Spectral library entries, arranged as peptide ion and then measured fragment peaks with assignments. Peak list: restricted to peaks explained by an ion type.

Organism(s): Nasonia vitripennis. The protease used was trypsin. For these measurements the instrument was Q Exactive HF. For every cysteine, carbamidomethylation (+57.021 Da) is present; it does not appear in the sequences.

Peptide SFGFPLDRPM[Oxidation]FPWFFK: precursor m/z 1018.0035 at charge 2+
* "147.112","35" <y1>
* "159.091","9" <immonium W>
* "183.149","14" <PL-CO internal>
* "207.112","48" <a2>
* "211.144","10" <PL internal>
* "235.107","46" <b2>
* "256.142","7" <PW-CO internal>
* "276.169","12" <y2-H2O>
* "284.139","13" <PW internal>
* "292.128","100" <b3>
* "294.180","79" <y2>
* "326.169","16" <PLD internal>
* "411.201","43" <a4>
* "431.207","15" <FPW internal>
* "439.196","15" <b4>
* "441.248","47" <y3>
* "627.328","7" <y4>
* "724.381","37" <y5>
* "764.365","8" <b7>
* "766.904","22" <y12-CH4SO²⁺>
* "767.406","24" <y12-CH4SO²⁺ M+1>
* "797.882","8" <b13²⁺>
* "798.902","32" <y12²⁺>
* "868.951","7" <y14-CH4SO²⁺>
* "872.433","12" <y13²⁺>
* "892.461","8" <a8>
* "900.948","8" <y14²⁺>
* "901.444","12" <y14²⁺ M+1>
* "920.460","14" <b8>
* "986.000","99" <precursor-CH4SO²⁺>
* "1009.487","7" <precursor-NH3²⁺>
* "1051.543","9" <y8-CH4SO>
* "1115.546","6" <y8>
* "1116.553","8" <y8 M+1>
* "1164.546","7" <b10>
* "1207.637","12" <y9-CH4SO>
* "1247.625","17" <b11-CH4SO>
* "1271.638","12" <y9>
* "1283.624","15" <a11>
* "1311.618","21" <b11>
* "1530.751","13" <b13-CH4SO>
* "1532.797","40" <y12-CH4SO>
* "1594.742","17" <b13>
* "1596.793","38" <y12>
* "1677.820","16" <b14-CH4SO>
* "1713.819","8" <a14>
* "1741.815","15" <b14>
Match confidence: 99%

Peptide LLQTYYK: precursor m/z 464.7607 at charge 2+
* "84.045","4" <immonium Q-NH3>
* "84.081","6" <immonium K-NH3>
* "86.097","100" <immonium L/I>
* "101.071","9" <immonium Q>
* "129.102","14" <y1-H2O>
* "130.087","4" <y1-NH3>
* "136.075","16" <immonium Y>
* "147.112","10" <y1>
* "199.180","59" <a2>
* "212.103","2" <QT-H2O internal>
* "227.175","11" <b2>
* "230.112","4" <QT internal>
* "242.150","3" <LQ internal>
* "265.118","3" <TY internal>
* "310.175","12" <y2>
* "342.672","3" <y5-H2O²⁺>
* "375.166","3" <QTY-H2O internal>
* "393.175","3" <QTY internal>
* "473.237","8" <y3>
* "556.240","2" <QTYY internal>
* "574.287","11" <y4>
* "684.332","9" <y5-H2O>
* "685.320","16" <y5-NH3>
* "702.344","20" <y5>
* "815.428","8" <y6>
Match confidence: 99%